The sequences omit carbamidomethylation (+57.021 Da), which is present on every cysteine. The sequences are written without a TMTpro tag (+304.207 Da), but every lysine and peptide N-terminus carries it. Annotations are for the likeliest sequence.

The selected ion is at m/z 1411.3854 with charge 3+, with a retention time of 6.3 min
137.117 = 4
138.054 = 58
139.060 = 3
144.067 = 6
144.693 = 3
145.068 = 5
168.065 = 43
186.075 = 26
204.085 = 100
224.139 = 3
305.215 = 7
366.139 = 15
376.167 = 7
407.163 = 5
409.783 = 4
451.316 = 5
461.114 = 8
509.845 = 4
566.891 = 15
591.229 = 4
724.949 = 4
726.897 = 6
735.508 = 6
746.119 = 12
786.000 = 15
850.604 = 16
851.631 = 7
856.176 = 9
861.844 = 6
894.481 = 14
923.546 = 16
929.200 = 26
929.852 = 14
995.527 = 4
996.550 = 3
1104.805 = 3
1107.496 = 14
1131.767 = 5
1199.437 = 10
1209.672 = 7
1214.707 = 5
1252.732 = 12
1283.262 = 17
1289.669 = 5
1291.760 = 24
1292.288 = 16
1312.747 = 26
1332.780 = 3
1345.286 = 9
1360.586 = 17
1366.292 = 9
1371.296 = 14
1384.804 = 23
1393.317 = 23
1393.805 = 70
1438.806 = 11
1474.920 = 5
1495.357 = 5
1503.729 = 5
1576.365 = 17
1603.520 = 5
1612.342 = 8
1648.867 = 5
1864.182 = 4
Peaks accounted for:
  451.316 y1 +K
  894.481 y5
  995.527 y6 +T
  1209.672 y8 +TI
  850.604 b2 +KI
  509.845 b4^2+ +PA
  1131.767 b5 +I
  1474.920 b8 +NQT
  786.000 b9-17^2+
  138.054 ox HexNAc fragment
  144.067 ox HexNAc fragment
  168.065 ox HexNAc-2H2O
  186.075 ox HexNAc-H2O
  204.085 ox HexNAc
  366.139 ox HexHexNAc
  929.200 Y1^3+
  1291.760 Y0^2+
  1393.317 Y1^2+
  305.215 tag ion
Proposed sequence: KIPAINQTITEANEK, glycosylated (about 1648 Da of glycan, composition uncertain), taking the precursor as the M+2 isotope peak
Est. probability: 90%
Observed mass: 4231.134 Da

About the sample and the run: Source species: Homo sapiens. The sample: run type: fraction series; material: spinal cord tissue; extract: high-pH reversed-phase peptide fraction; fraction: 05. Protease: trypsin. Acquisition: HCD on Orbitrap Astral.